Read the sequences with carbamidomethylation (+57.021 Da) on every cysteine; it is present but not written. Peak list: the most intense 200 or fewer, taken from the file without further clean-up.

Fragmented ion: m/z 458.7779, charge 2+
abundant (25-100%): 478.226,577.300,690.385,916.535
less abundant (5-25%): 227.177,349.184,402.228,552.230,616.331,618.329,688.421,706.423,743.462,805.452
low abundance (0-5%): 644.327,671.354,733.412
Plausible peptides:
- LLLVESSR [0.99]
Formula: C40H73N11O13
Explained intensity: 70%
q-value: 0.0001
Precursor neutral mass: 915.541 Da
Residues whose order the peaks leave open: S6-R8
Annotated peaks: 349.184 = y3, 478.226 = y4, 577.300 = y5, 690.385 = y6, 402.228 = y7²⁺, 227.177 = b2

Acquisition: In terms of species, the sample is from Xenopus laevis. Sample conditions: material: chromatin immunoprecipitate from sperm nuclei replicated in egg extract; extract: formaldehyde cross-linked chromatin immunoprecipitation, in-gel tryptic digest. The protein sample was treated with trypsin for digestion. MS instrument: TripleTOF 4600.